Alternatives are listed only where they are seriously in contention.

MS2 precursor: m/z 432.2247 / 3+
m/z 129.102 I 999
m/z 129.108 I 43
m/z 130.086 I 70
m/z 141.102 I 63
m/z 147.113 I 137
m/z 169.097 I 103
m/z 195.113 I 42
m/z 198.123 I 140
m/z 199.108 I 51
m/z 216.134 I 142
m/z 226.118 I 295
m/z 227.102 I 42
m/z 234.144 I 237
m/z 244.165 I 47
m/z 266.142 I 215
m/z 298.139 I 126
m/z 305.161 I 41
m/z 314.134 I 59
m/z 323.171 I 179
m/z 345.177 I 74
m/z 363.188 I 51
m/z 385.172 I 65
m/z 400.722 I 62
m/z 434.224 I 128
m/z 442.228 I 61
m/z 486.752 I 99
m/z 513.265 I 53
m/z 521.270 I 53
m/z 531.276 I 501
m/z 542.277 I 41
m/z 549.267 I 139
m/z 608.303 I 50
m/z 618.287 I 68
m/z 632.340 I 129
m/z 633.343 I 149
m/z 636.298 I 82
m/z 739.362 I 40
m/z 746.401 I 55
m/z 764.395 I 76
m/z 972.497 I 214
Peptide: PPQPESKPAESK (prob. 0.99)
Mods: none | Elemental formula: C56H91N15O20 | Backbone bonds with an ion: 9 of 11 | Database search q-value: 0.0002 | Source protein: Uncharacterized protein (AXG93_209s1180, A0A176VHK3) | Protein's organism: Marchantia polymorpha | Observed mass: 1293.652 Da | Cleavage: one end was not made by the enzyme | Stretches of unproven order: P4-E5
Peak assignments: 129.102 (y1-H2O); 531.276 (y5); 226.118 (internal PQ); 234.144 (y2); 266.142 (y5²⁺); 972.497 (y9); 323.171 (b3); 216.134 (y2-H2O); 198.123 (internal PQ-CO); 549.267 (b5); 147.113 (y1); 434.224 (y4); 298.139 (internal PAE); 169.097 (internal PA); 486.752 (y9²⁺); 636.298 (b6); 764.395 (b7); 345.177 (y3-H2O); 130.086 (y1-NH3); 618.287 (b6-H2O); 385.172 (internal PAES); 141.102 (internal PA-CO); 442.228 (internal PESK); 314.134 (internal PES); 746.401 (y7); 521.270 (a5); 513.265 (y5-H2O); 363.188 (y3); 199.108 (internal PE-CO); 608.303 (a6); 227.102 (internal PE); 195.113 (b2); 305.161 (b3-H2O)

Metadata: Source organism: Marchantia polymorpha. The proteins underwent trypsin digestion. Run on Orbitrap Exploris 480, fragmented with HCD.